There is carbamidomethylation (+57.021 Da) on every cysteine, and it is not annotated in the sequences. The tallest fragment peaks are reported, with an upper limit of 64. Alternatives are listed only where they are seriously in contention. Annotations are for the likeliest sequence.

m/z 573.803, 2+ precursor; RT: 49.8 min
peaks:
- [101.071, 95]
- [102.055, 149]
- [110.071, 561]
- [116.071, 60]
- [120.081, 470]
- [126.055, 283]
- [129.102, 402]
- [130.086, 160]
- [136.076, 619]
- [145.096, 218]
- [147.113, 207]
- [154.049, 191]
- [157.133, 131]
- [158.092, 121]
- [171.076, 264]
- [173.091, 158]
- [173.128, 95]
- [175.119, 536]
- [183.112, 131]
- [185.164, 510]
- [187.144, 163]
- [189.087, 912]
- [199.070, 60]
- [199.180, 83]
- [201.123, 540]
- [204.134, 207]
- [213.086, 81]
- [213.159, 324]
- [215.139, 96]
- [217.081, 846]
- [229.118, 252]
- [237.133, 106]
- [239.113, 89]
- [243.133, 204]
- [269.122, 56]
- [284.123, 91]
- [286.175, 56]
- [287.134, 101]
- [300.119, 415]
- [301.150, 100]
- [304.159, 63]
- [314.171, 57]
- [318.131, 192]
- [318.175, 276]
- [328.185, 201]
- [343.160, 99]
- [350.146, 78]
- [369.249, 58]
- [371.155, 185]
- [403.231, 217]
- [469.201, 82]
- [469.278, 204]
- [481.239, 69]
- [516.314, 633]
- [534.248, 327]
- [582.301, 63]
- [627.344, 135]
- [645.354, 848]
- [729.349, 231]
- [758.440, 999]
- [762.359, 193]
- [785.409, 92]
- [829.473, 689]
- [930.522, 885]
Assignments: 175.119 = y1, 304.159 = y2, 403.231 = y3, 516.314 = y4, 645.354 = y5, 758.440 = y6, 829.473 = y7, 930.522 = y8, 217.081 = b2, 318.131 = b3, 158.092 = y1-17, 287.134 = y2-17, 627.344 = y5-18, 199.070 = b2-18, 300.119 = b3-18, 371.155 = b4-18, 189.087 = a2, 145.096 = int. TA-28, 173.091 = int. TA, 185.164 = int. LV-28, 201.123 = int. VE-28, 213.159 = int. LV, 215.139 = int. LE-28, 229.118 = int. VE, 243.133 = int. LE, 286.175 = int. TAL, 314.171 = int. ALE, 102.055 = immonium E
Top hit: SETALELVER
Certainty: 99%
Other possibilities: n/a
PTMs: none | Elemental formula: C48H83N13O19 | Bond coverage: 8 of 9 | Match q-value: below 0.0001 | Precursor neutral mass: 1145.591 Da | Order not fixed by the main ion series: S1-E2

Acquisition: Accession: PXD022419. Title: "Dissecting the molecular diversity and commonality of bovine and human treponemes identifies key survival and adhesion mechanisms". Recorded for this sample: material: cell pellet. The digesting enzyme was trypsin. MS instrument: Q Exactive.